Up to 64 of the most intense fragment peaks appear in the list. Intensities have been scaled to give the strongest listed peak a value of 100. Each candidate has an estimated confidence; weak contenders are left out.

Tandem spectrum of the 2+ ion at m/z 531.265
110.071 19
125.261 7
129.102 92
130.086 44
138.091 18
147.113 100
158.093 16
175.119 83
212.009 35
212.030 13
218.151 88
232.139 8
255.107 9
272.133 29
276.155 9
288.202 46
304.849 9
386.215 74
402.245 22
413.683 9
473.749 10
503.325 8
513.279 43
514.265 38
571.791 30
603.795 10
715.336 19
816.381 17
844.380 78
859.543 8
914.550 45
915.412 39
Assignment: DRLENSEAK
P(correct): 99%
Molecular formula: C42H72N14O18 | Calculated monoisotopic mass: 1060.5149 Da | Backbone bonds with an ion: 6 of 8 | Taxon: Bacillus subtilis | Residues whose order the peaks leave open: L3-E4, N5-S6
Annotation: 147.113 -> y1, 218.151 -> y2, 473.749 -> y8++, 272.133 -> b2, 514.265 -> b4, 715.336 -> b6, 844.380 -> b7, 915.412 -> b8, 129.102 -> y1-H2O, 130.086 -> y1-NH3, 255.107 -> b2-NH3, 413.683 -> b7-H2O++, 816.381 -> a7, 513.279 -> internal RLEN

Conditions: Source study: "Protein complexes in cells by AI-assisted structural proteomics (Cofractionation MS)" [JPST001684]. This one is from Bacillus subtilis subsp. subtilis str. 168. Conditions of this sample: strain: 168. Digestion protease: trypsin. Which instrument? Q Exactive.